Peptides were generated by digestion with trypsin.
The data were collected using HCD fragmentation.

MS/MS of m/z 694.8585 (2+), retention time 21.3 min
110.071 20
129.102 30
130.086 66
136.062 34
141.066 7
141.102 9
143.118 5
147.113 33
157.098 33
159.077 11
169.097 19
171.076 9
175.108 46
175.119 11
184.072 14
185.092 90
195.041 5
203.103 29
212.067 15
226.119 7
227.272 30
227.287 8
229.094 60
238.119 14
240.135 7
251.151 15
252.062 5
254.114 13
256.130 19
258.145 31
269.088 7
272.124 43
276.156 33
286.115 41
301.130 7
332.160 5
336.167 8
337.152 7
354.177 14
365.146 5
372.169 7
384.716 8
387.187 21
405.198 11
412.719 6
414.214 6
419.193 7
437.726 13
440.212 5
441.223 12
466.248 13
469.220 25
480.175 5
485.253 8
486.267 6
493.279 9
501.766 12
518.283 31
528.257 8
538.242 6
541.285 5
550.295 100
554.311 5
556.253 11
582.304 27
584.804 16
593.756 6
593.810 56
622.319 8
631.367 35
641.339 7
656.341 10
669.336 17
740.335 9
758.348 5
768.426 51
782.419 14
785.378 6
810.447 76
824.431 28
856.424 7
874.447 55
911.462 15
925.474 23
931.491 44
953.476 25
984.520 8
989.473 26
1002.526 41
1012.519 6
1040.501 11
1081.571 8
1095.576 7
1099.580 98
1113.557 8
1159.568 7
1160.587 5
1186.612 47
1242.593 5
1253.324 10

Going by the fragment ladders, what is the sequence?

The precursor sits at m/z 694.8585 with charge 2+, so the neutral mass is 1387.702 Da.

Stepping through the y ions from the C-terminus, beginning from water plus a proton (19.018):
y1 147.113: +128.095 = K
y2 276.156: +129.043 = E
y3 405.198: +129.042 = E
y4 518.283: +113.085 = L/I
y5 631.367: +113.084 = L/I
y6 768.426: +137.059 = H
y7 931.491: +163.065 = Y
y8 1002.526: +71.035 = A
y9 1099.580: +97.054 = P
y10 1186.612: +87.032 = S
The last y ion falls 202.10 short of MH+, which corresponds to possibly T + T

We read the b series from the N-terminus, starting from a proton (1.007):
b2 203.103: +202.096 = possibly A + M, or C + V, or T + T (order not shown)
b4 387.187: +184.084 = possibly P + S (order not shown)
b 758.348: +371.161 = a stretch that the mass alone does not identify
b 984.520: +226.172 = possibly L/I + L/I
b 1113.557: +129.037 = E
b 1242.593: +129.036 = E
Beyond the last b ion, up to the whole peptide (MH+, less water): 128.11 = K

The steps fix {202.096}SPAYHLLEEK, where a mass stands for residues that they leave open. I and L are not distinguished.

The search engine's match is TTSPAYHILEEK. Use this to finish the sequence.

202.096 = TT (calculated 202.095)
The peptide's calculated mass is 1387.698 Da.

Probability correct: 85%
Next best: TTSPAYHIIEEK: 15%
What each peak is under the best match: 147.11 -> y1+ | 276.16 -> y2+ | 405.20 -> y3+ | 518.28 -> y4+ | 631.37 -> y5+ | 768.43 -> y6+ | 384.72 -> y6++ | 931.49 -> y7+ | 466.25 -> y7++ | 1002.53 -> y8+ | 501.77 -> y8++ | 1099.58 -> y9+ | 550.30 -> y9++ | 1186.61 -> y10+ | 593.81 -> y10++ | 203.10 -> b2+ | 387.19 -> b4+ | 758.35 -> b7+ | 984.52 -> b9+ | 1113.56 -> b10+ | 1242.59 -> b11+ | 129.10 -> y1-H2O+ | 130.09 -> y1-NH3+ | 258.15 -> y2-H2O+ | 1081.57 -> y9-H2O+ | 541.29 -> y9-H2O++ | 584.80 -> y10-H2O++ | 185.09 -> b2-H2O+ | 272.12 -> b3-H2O+ | 440.21 -> b5-H2O+ | 740.34 -> b7-H2O+ | 175.11 -> a2+ | 141.10 -> int PA-CO | 169.10 -> int PA | 238.12 -> int SPA-H2O | 251.15 -> int HI | 256.13 -> int SPA | 301.13 -> int YH | 332.16 -> int PAY | 372.17 -> int AYH | 414.21 -> int YHI | 419.19 -> int SPAY | 469.22 -> int PAYH | 485.25 -> int AYHI | 493.28 -> int HILE | 582.30 -> int PAYHI | 110.07 -> H immonium